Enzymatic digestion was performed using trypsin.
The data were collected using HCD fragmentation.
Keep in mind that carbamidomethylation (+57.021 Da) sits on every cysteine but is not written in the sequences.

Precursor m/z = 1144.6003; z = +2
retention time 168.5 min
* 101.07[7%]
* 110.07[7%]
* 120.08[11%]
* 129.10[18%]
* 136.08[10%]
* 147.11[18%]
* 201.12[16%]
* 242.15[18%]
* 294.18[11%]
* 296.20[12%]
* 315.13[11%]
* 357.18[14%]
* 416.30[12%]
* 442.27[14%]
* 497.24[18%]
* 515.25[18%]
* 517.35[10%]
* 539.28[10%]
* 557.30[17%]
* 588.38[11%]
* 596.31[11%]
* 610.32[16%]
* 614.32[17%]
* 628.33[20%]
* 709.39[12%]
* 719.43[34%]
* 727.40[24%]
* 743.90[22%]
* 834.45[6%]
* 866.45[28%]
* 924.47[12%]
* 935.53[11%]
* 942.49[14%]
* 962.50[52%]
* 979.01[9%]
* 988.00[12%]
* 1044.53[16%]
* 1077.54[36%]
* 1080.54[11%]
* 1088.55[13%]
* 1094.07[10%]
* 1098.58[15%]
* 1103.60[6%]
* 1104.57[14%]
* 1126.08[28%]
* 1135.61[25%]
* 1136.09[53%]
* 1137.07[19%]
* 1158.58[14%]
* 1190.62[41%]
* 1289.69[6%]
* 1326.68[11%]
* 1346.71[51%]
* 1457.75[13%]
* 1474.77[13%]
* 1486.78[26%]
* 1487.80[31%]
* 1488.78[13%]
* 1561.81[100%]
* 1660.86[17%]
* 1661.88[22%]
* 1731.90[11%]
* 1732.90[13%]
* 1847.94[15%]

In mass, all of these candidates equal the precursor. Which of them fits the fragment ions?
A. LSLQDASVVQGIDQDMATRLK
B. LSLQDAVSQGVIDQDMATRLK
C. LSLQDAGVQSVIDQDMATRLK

Candidate B. Matched b and y ion counts: 21 for A, 26 for B and 21 for C.

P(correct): 0.99
Peak labels:
- y1, 147.11
- y3, 416.30
- y4, 517.35
- y5, 588.38
- y6, 719.43
- y7, 834.45
- y8, 962.50
- y9, 1077.54
- y10, 1190.62
- y11, 1289.69
- y12, 1346.71
- y13, 1474.77
- y14, 1561.81
- y15, 1660.86
- y16, 1731.90
- y16^2, 866.45
- y18^2, 988.00
- y19^2, 1044.53
- b2, 201.12
- b4, 442.27
- b5, 557.30
- b6, 628.33
- b7, 727.40
- b9, 942.49
- b11, 1098.58
- b13, 1326.68
- y1-H2O, 129.10
- y13-NH3, 1457.75
- y18-H2O^2, 979.01
- b3-H2O, 296.20
- b5-H2O, 539.28
- b6-H2O, 610.32
- b7-H2O, 709.39
- b9-H2O, 924.47
- precursor-H2O^2, 1135.61
- precursor-NH3^2, 1136.09
- internal-LQ, 242.15
- internal-QDA, 315.13
- internal-LQD, 357.18
- imm. Q, 101.07
- y15 isotope, 1661.88
- y16 isotope, 1732.90